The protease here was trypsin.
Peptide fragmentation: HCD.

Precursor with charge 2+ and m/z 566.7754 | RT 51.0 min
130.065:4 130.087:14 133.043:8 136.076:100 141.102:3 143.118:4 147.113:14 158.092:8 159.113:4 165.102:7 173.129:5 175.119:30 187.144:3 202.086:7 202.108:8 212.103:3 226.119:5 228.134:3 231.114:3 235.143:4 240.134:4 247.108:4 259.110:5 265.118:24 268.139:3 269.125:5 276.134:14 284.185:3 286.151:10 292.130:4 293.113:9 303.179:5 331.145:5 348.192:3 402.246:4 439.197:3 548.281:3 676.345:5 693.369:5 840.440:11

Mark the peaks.
* 175.119 = y1 +R
* 303.179 = y2 +Q
* 402.246 = y3 +V
* 693.369 = y5 +QY
* 840.440 = y6 +F
* 293.113 = b2 +YE
* 158.092 = y1-NH3
* 286.151 = y2-NH3
* 548.281 = y4-NH3
* 676.345 = y5-NH3
* 265.118 = a2
* 228.134 = internal VQ
* 276.134 = internal FQ
* 292.130 = internal QY
* 439.197 = internal FQY
* 136.076 = immonium Y

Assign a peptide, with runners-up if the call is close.
YEFQYVQR
Match probability: 0.99

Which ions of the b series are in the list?
b2.

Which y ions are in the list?
y1, y2, y3, y5 and y6.

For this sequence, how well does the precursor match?
The deviation from the calculated m/z of 566.7747 is +1.2 ppm.

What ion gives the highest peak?
What appears at m/z 136.076 is immonium Y, namely the immonium ion of tyrosine.